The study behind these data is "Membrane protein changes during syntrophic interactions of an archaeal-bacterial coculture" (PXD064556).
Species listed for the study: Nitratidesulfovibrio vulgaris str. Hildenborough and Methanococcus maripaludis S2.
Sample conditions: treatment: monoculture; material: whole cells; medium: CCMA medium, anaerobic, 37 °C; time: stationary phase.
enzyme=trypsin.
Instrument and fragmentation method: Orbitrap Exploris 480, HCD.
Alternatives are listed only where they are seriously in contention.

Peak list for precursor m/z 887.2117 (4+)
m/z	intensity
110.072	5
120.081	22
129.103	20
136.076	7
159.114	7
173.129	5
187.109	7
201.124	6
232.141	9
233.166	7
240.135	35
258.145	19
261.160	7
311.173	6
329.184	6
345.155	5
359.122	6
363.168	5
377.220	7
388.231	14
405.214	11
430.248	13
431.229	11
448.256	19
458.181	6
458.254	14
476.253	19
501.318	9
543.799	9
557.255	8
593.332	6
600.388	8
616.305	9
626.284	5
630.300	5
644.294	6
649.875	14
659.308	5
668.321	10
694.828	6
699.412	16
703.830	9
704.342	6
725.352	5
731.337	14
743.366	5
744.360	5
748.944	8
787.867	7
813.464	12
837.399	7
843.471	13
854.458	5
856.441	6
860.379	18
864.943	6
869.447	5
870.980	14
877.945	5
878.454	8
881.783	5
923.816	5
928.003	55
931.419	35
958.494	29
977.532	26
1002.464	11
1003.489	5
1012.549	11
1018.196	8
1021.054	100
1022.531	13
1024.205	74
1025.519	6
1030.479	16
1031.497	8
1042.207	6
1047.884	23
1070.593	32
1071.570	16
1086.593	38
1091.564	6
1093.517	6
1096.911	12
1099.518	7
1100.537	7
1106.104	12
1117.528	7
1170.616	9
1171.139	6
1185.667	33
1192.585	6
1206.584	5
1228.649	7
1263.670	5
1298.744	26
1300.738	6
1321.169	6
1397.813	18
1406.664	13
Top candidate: GSLFAPGFKDADEAVSVNDEVVIVKDNEVLGVGR
How sure: very strong
Runners-up: none found
Modifications: none; Formula: C156H249N41O53; Calculated mass: 3544.8049 Da; Precursor error: +3.6 ppm; Matched intensity: 70%; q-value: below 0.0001; Precursor neutral mass: 3544.818 Da
Matched peaks:
120.081  F immonium
159.114  internal VS-28
173.129  internal SL-28
187.109  internal VS
201.124  internal SL
232.141  y(2)
233.166  internal LF-28
240.135  b(3)-18
258.145  b(3)
261.160  internal LF
359.122  internal NDE
377.220  a(4)
388.231  y(4)
405.214  b(4)
430.248  internal PGFK
448.256  a(5)
476.253  b(5)
501.318  y(5)
543.799  y(10)^2+
593.332  y(11)^2+
600.388  y(6)
649.875  y(12)^2+
659.308  b(13)-18^2+
668.321  b(13)^2+
694.828  b(14)-18^2+
699.412  y(13)^2+
703.830  b(14)^2+
744.360  b(15)-18^2+
748.944  y(14)^2+
813.464  y(15)^2+
843.471  y(8)
870.980  y(16)^2+
923.816  y(26)^3+
928.003  y(17)^2+
958.494  y(9)
977.532  y(18)^2+
1003.489  b(10)-17
1012.549  y(19)-17^2+
1021.054  y(19)^2+
1024.205  y(29)^3+
1047.884  y(30)^3+
1070.593  y(20)^2+
1086.593  y(10)
1091.564  b(11)
1096.911  y(31)^3+
1106.104  y(21)^2+
1170.616  y(22)^2+
1185.667  y(11)
1206.584  b(12)
1263.670  y(24)^2+
1298.744  y(12)
1321.169  y(25)^2+
1397.813  y(13)
1406.664  b(14)